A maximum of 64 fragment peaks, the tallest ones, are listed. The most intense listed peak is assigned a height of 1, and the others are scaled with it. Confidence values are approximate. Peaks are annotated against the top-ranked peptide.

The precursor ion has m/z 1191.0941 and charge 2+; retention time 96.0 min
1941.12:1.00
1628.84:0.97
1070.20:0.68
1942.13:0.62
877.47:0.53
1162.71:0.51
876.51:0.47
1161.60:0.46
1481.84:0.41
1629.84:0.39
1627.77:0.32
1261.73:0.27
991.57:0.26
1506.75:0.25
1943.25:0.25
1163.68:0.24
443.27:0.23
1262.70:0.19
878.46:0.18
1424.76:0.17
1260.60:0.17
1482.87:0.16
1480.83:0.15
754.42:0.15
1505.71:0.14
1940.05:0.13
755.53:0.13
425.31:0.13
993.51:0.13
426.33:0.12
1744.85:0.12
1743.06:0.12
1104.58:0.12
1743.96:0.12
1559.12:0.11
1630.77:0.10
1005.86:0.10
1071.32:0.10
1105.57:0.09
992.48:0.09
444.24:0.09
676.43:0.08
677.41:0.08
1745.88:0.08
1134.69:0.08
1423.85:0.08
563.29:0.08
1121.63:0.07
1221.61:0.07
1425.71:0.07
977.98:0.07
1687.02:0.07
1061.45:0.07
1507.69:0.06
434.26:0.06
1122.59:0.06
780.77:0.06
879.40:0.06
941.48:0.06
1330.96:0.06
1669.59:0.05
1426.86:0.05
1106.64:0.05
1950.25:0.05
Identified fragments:
y3 +QMR	434.26
y4 +E	563.29
y5 +L	676.43
y7 +SI	876.51
y8 +D	991.57
y9 +I	1104.58
y10 +G	1161.60
y12 +YV	1423.85
y13 +G	1480.83
y14 +F	1627.77
y15 +D	1743.06
y18++ +APV	1005.86
b4	443.27
b7 +PVD	754.42
b10 +FGY	1121.63
b14	1505.71
b4-H2O	425.31
b9-NH3	941.48
b12-NH3 or y11	1260.60
b4 13C	444.24
y8 13C	992.48
y9 13C	1105.57
b10 13C	1122.59
y15 13C	1743.96
Candidate: NEKAPVDFGYVGIDSILEQMR
P(correct): 99%
Mods: none; Elemental formula: C105H165N27O34S; Calculated monoisotopic mass: 2380.1733 Da; Mass error: +0.1 ppm; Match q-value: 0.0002; Order not fixed by the main ion series: N1-K3, P5-V6, S15-I16, Q19-R21

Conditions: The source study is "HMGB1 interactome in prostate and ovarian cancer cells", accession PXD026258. Derived from Homo sapiens. Sample details: material: cancer cells. Enzyme: trypsin. Instrument: LTQ Orbitrap Velos; fragmentation: CID. MS2 resolution: low (0.5 m/z tolerance).